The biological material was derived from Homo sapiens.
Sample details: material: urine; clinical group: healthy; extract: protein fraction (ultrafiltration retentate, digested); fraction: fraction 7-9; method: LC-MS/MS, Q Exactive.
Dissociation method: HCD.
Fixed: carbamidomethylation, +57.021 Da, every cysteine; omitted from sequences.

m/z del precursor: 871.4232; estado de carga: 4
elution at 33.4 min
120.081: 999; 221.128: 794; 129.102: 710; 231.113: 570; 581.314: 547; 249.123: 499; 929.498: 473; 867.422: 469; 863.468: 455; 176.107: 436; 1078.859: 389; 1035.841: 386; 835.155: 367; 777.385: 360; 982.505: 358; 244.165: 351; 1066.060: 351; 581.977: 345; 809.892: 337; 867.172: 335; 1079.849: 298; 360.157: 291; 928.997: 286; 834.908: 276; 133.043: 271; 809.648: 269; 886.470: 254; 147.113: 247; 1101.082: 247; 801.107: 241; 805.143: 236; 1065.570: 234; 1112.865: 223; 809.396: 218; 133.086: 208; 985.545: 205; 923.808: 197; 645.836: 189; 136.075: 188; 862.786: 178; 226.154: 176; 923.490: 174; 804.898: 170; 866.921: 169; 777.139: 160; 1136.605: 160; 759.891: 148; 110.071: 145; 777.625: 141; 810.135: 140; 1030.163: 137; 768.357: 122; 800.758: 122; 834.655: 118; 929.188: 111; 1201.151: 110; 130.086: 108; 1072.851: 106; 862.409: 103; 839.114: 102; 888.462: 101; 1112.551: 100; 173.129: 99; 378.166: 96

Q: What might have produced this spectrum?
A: FTECCQAADKAACLLPKLDELRDEGKASSAK - 0.99

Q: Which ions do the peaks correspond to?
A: 120.081 (imm(F)); 221.128 (a2); 129.102 (y1-H2O); 231.113 (b2-H2O); 581.314 (y11^2); 249.123 (b2); 929.498 (y17^2 M+1); 867.422 (precursor-NH3^4 M+1); 863.468 (y16-H2O^2); 1078.859 (y29^3); 1035.841 (y28^3); 835.155 (y30^4 M+2); 982.505 (y27^3); 581.977 (y16^3); 809.892 (y29^4 M+2); 867.172 (precursor-NH3^4); 360.157 (b3-H2O); 928.997 (y17^2); 834.908 (y30^4 M+1); 133.043 (imm(C(cam))); 809.648 (y29^4 M+1); 886.470 (y25^3); 147.113 (y1); 1101.082 (y20^2); 1065.570 (y19^2); 1112.865 (b30^3); 809.396 (y29^4); 985.545 (y18^2); 645.836 (y12^2); 862.786 (y24^3); 226.154 (internal PK); 866.921 (precursor-H2O^4); 1136.605 (y21^2); 759.891 (y14^2); 800.758 (y22^3); 834.655 (y30^4); 130.086 (y1-NH3); 839.114 (y23^3); 1112.551 (y30^3); 378.166 (b3)